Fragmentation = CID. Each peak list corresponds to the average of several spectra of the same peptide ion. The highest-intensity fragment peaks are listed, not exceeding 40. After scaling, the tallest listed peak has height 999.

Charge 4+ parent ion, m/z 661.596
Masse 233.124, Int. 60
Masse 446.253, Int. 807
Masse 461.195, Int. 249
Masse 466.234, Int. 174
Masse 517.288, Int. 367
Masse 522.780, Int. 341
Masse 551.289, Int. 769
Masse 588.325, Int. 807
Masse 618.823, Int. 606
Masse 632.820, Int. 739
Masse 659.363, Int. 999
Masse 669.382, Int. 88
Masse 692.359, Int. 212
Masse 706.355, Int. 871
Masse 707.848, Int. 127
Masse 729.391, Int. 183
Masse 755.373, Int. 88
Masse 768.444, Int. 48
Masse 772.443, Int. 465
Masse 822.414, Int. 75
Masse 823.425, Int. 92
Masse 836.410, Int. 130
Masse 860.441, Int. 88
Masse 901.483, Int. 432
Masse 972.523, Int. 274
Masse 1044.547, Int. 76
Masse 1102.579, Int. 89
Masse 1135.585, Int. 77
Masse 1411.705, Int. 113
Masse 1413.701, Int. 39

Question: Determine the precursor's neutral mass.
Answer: 2642.355 Da; that is (m/z − 1.00728) times 4.

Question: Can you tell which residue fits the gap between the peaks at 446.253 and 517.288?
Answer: Between the peaks lies a gap of 71.035, matching alanine (A), for which the residue mass is 71.037.

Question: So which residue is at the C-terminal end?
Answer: K = lysine.

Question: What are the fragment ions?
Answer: y4 446.25, y5 517.29, y6 588.33, y7 659.36, y8 772.44, y9 901.48, y10 972.52, y11 1135.59, b6 729.39, b7 860.44, b8(2+) 466.23, b9 1044.55, b9(2+) 522.78, b10(2+) 551.29, b11(2+) 632.82, b12 1411.71, b12(2+) 706.36, b14(2+) 836.41, internal PYAE 461.20

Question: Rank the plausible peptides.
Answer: HLLLDHMALGYFPYAELAAAPTTK
Probability correct: 99%

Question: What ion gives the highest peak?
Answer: m/z 659.363 is assigned as y7, that is, the last 7 residues (AAAPTTK), charge 1+.

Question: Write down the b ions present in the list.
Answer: b6, b7, b8, b9, b10, b11, b12 and b14.